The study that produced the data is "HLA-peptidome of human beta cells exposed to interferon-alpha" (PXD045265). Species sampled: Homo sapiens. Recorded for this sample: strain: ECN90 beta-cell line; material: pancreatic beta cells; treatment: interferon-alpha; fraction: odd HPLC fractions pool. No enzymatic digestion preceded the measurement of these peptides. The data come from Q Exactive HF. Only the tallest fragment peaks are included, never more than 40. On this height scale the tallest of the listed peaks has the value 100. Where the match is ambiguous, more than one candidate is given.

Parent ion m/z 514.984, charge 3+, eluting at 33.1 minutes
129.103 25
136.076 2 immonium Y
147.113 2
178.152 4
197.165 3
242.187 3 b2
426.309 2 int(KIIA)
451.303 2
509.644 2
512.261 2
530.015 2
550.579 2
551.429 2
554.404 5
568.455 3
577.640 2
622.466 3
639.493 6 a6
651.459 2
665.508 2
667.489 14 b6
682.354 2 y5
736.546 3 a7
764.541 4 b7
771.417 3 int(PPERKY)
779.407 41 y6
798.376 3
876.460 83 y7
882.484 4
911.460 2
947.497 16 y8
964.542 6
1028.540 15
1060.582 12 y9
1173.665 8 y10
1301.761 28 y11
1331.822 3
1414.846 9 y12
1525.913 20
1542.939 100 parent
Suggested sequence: KIKIIAPPERKYS
Assignment confidence: almost certain
Mods: none | Monoisotopic mass: 1541.9293 Da | Share of listed intensity explained: 74% | Bond coverage: 8 of 12 | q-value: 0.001 | Neutral mass: 1541.930 Da | Stretches of unproven order: E9-S13